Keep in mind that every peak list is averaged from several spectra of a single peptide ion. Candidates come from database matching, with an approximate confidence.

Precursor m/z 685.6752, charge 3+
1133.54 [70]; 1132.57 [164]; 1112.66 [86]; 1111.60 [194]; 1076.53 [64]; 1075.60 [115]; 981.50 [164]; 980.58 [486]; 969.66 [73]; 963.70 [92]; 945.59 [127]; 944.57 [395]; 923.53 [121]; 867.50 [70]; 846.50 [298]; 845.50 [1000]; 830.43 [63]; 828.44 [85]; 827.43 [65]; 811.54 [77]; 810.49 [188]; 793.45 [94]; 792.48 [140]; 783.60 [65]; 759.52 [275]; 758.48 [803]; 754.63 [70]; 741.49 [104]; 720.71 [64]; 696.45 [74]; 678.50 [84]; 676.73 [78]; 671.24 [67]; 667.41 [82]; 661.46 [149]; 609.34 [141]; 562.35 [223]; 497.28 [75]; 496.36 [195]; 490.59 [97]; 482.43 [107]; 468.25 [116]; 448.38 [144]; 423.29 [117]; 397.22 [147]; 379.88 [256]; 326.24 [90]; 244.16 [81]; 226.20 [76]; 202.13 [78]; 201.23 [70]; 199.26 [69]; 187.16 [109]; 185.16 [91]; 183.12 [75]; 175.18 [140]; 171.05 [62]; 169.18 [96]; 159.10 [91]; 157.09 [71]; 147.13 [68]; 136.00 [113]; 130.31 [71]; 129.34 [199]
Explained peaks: 175.18 y_1; 448.38 y_4; 562.35 y_5; 661.46 y_6; 758.48 y_7; 379.88 y_7(2+); 845.50 y_8; 423.29 y_8(2+); 944.57 y_9; 1075.60 y_10; 1132.57 y_11; 326.24 b_3; 397.22 b_4; 199.26 b_4(2+); 496.36 b_5; 609.34 b_6; 696.45 b_7; 810.49 b_8; 923.53 b_9; 980.58 b_10; 1111.60 b_11; 157.09 y_1-18; 741.49 y_7-17; 827.43 y_8-18; 828.44 y_8-17; 171.05 b_2-18; 678.50 b_7-18; 792.48 b_8-18; 867.50 b_18-18(2+); 497.28 b_5 M+1; 759.52 y_7 M+1; 811.54 b_8 M+1; 846.50 y_8 M+1; 945.59 y_9 M+1; 981.50 b_10 M+1; 1076.53 y_10 M+1; 1112.66 b_11 M+1; 1133.54 y_11 M+1
Candidate: GMHAVLSNLGMVSPVNSGER
Match confidence: high, 99%
Mods: none | Molecular formula: C85H143N27O28S2 | Bond coverage: 15 of 19 | Order not shown by the fragments: G1-H3, S17-E19

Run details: The sample analysed here came from Zea mays. The fragments were produced by HCD. Fragment m/z values are accurate only to about 0.5.